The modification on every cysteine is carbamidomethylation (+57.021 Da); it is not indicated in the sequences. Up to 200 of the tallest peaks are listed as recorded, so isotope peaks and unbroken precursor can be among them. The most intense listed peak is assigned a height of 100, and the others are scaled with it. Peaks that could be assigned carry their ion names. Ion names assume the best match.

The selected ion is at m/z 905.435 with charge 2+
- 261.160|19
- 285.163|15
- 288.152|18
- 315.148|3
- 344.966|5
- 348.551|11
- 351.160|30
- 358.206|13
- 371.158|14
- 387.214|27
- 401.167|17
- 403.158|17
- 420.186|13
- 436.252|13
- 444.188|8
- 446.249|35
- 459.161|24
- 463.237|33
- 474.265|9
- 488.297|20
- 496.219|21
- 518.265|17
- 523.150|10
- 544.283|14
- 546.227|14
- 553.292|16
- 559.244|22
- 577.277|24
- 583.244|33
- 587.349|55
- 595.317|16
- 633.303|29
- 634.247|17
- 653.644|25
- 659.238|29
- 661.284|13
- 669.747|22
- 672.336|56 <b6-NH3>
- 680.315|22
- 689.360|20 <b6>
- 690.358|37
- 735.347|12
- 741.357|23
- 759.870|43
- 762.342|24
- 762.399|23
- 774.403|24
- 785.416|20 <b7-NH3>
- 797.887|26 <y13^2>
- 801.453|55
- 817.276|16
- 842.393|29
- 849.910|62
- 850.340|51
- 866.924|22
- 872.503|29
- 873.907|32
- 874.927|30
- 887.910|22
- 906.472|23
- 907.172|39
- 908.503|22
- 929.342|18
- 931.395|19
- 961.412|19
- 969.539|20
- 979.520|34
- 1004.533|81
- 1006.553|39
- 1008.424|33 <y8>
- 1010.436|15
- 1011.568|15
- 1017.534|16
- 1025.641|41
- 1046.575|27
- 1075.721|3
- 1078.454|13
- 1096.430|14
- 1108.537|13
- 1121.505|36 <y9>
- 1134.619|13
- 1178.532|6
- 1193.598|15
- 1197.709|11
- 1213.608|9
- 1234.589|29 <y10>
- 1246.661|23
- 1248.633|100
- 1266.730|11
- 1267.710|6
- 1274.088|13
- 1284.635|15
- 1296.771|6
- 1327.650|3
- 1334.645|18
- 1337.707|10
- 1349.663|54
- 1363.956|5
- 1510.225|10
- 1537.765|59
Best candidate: QSVFNIIMNMNEQNK
Est. probability: 90%
Not ruled out: n/a
Mods: none | Formula: C76H124N22O25S2 | Matched intensity: 9% | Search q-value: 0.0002 | Stretches of unproven order: Q1-S2, V3-N5, M8-K15

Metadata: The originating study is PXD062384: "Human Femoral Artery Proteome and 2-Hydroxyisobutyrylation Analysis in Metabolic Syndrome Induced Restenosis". The sample analysed here came from Homo sapiens. Peptides were generated by digestion with trypsin. Instrument: timsTOF Pro. Fragment peaks have been charge-reduced to 1+ wherever their charge could be determined.